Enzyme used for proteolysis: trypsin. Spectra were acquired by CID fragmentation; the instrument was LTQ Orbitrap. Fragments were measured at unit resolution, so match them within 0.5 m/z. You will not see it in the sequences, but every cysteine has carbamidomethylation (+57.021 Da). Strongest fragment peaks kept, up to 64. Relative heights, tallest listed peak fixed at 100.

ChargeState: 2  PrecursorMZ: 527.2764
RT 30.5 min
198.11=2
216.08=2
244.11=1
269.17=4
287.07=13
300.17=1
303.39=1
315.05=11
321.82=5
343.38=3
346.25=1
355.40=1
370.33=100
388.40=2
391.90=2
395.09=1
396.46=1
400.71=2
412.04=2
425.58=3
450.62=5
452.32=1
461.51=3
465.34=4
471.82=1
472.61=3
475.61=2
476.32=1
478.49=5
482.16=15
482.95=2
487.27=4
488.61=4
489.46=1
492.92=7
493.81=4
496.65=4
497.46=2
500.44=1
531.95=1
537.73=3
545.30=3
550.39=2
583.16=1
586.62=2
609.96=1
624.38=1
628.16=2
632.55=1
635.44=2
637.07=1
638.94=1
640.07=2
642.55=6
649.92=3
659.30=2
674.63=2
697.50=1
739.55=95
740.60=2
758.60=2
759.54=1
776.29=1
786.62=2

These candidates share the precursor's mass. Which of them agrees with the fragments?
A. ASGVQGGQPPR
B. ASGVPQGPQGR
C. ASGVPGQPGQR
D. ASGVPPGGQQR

Final answer: D, ASGVPPGGQQR. Matching b and y ions: 6 for A, 7 for B, 8 for C and 10 for D.

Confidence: 0.99
Marked peaks:
545.30	y5
642.55	y6
321.82	y6²⁺
739.55	y7
370.33	y7²⁺
315.05	b4
198.11	b3-H2O
287.07	a4
740.60	y7+i